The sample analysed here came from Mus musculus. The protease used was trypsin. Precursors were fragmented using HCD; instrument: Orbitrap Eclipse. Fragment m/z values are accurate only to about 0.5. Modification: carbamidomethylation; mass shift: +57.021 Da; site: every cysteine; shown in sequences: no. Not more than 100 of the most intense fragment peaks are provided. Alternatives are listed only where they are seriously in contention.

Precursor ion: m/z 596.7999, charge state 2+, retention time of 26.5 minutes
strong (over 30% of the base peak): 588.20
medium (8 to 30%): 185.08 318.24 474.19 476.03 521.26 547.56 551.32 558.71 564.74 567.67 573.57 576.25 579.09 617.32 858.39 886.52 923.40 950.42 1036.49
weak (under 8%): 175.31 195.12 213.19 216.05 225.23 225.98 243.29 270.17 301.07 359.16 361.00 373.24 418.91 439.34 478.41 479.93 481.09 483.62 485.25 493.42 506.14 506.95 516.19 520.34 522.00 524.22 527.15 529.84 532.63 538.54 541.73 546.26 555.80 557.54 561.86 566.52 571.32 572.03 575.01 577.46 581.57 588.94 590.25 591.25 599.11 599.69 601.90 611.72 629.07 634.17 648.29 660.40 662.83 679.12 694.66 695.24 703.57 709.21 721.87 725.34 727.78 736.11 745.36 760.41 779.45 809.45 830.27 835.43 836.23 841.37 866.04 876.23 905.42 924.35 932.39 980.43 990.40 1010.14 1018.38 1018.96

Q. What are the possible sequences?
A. RLSMEQICR
Posterior probability: 0.99

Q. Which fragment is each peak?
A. 270.17 -> b2+ | 576.25 -> y4+ | 588.20 -> precursor-H2O++ | 617.32 -> b5+ | 745.36 -> b6+ | 841.37 -> b7-NH3+ | 858.39 -> b7+ | 905.42 -> y7-H2O+ | 923.40 -> y7+ | 924.35 -> y7+ 13C | 1036.49 -> y8+

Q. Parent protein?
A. Serine/threonine-protein kinase SIK3 (Sik3, Q6P4S6), residues 305 to 313.

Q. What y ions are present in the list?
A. y4, y7 and y8.